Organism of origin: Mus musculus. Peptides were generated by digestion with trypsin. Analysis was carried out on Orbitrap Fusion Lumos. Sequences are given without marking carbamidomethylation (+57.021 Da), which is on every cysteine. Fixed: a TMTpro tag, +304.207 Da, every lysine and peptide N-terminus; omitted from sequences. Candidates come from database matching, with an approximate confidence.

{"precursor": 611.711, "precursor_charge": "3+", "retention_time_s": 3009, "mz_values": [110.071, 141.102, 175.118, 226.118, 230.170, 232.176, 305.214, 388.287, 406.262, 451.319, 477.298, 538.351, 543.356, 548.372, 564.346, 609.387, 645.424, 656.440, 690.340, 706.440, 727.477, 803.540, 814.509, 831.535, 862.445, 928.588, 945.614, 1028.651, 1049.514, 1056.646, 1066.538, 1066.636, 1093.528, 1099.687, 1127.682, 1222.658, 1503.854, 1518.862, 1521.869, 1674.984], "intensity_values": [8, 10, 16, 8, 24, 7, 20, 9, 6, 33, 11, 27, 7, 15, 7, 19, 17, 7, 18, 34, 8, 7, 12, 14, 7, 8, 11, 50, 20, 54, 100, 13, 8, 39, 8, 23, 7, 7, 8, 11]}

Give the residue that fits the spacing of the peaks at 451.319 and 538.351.
A gap of 87.032 fits serine (S), residue mass 87.032.

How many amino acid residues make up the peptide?
Peptide length = 12 residues.

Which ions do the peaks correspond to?
y1 +K = 451.319, y2 +S = 538.351, y3 +A = 609.387, y4 +P = 706.440, b5 = 831.535, b6 +P = 928.588, b7 +Q = 1056.646, b8 +A = 1127.682, b8^2 = 564.346, b2-17 = 543.356, b3-17 = 656.440, b4-17 = 727.477, b5-17 = 814.509, a5 = 803.540, a7 = 1028.651, a8 = 1099.687, cleaved tag = 305.214

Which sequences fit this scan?
RVIASPQAPASK (high)

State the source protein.
Coiled-coil domain-containing protein 86 (Ccdc86, Q9JJ89), residues 279 to 290.

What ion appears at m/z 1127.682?
The signal at m/z 1127.682 is annotated b8: the first 8 residues (RVIASPQA), charge 1+.